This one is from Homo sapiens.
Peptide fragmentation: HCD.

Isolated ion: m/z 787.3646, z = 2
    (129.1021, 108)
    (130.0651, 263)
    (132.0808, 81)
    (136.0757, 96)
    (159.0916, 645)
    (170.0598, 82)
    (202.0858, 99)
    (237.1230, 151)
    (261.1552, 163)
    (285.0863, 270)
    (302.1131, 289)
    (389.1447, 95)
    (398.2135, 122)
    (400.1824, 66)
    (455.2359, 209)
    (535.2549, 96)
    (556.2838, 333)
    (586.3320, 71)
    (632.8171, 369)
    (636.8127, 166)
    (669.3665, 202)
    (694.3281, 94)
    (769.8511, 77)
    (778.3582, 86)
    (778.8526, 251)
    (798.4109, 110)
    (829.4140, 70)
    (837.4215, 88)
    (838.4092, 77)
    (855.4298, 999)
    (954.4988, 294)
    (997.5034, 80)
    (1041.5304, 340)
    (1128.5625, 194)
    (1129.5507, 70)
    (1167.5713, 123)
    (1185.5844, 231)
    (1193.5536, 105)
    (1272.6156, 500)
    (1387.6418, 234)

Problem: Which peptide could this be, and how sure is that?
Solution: WDSGSSVGEITGHNK, probability 99%

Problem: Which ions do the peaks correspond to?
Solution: 855.4298 (y8), 159.0916 (immonium W), 1272.6156 (y13), 1041.5304 (y10), 556.2838 (y5), 954.4988 (y9), 302.1131 (b2), 778.8526 (prec-NH3 2+), 1387.6418 (y14), 1185.5844 (y12), 455.2359 (y4), 669.3665 (y6), 1128.5625 (y11), 636.8127 (y13 2+), 261.1552 (y2), 1167.5713 (y12-H2O), 398.2135 (y3), 798.4109 (y7), 129.1021 (y1-H2O), 389.1447 (b3), 694.3281 (y14 2+), 837.4215 (y8-H2O), 778.3582 (prec-H2O 2+), 838.4092 (y8-NH3)

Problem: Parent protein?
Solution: WD repeat-containing protein 1 (WDR1, O75083), residues 133 to 147.